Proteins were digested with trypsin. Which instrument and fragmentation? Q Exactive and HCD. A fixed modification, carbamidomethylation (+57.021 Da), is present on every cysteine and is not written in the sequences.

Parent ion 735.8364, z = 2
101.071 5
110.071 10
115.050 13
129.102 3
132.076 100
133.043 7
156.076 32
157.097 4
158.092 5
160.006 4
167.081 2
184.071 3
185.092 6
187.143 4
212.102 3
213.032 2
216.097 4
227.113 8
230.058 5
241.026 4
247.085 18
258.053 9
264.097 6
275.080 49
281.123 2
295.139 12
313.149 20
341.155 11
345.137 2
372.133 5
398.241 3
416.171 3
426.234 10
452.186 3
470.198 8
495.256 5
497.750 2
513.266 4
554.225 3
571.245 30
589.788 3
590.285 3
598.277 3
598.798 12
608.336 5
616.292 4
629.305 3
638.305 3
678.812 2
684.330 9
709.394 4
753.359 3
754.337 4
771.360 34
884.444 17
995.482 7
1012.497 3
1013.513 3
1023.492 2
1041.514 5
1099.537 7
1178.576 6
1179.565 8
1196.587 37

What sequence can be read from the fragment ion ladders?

A neutral mass of 1469.658 Da follows from the precursor at m/z 735.8364 with charge 2+.

We read the y series from the C-terminus, starting from water plus a proton (19.018):
y1 156.076: +137.058 = H
y2 227.113: +71.037 = A
y3 341.155: +114.042 = N
y4 470.198: +129.043 = E
y5 571.245: +101.047 = T
y6 684.330: +113.085 = L/I
y7 771.360: +87.030 = S
y8 884.444: +113.084 = L/I
y9 1012.497: +128.053 = Q
y10 1099.537: +87.040 = S
y11 1196.587: +97.050 = P
Delta (MH+ - last y): 274.08 = perhaps C(+57.02) + N (order unknown)

b ions: N-terminus first, starting mass one proton (1.007):
b2 275.080: +274.073 = perhaps C(+57.02) + N (order unknown)
b3 372.133: +97.053 = P

Partial sequence: [gap 274.073]PSQLSLTENAH. I and L are not distinguished.

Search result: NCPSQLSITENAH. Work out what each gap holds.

274.073 = NC[Carbamidomethyl] (calculated 274.074)
Calculated mass 1469.657 Da; observed 1469.658 Da.

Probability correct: 99%
Fragment annotation: [(156.076, "y1 +H"), (227.113, "y2 +A"), (341.155, "y3 +N"), (470.198, "y4 +E"), (571.245, "y5 +T"), (684.330, "y6 +I"), (771.360, "y7 +S"), (884.444, "y8 +L"), (1012.497, "y9 +Q"), (1099.537, "y10 +S"), (1196.587, "y11 +P"), (598.798, "y11++"), (678.812, "y12++ +C"), (275.080, "b2 +NC"), (372.133, "b3 +P"), (452.186, "y4-H2O"), (754.337, "y7-NH3"), (995.482, "y9-NH3"), (497.750, "y9-H2O++"), (1178.576, "y11-H2O"), (1179.565, "y11-NH3"), (589.788, "y11-H2O++"), (590.285, "y11-NH3++"), (258.053, "b2-NH3"), (247.085, "a2"), (157.097, "int. PS-CO"), (167.081, "int. PS-H2O"), (185.092, "int. PS"), (216.097, "int. SQ"), (295.139, "int. PSQ-H2O"), (313.149, "int. PSQ"), (345.137, "int. TEN"), (426.234, "int. PSQL"), (513.266, "int. PSQLS"), (101.071, "immonium Q"), (110.071, "immonium H"), (133.043, "immonium C(cam)")]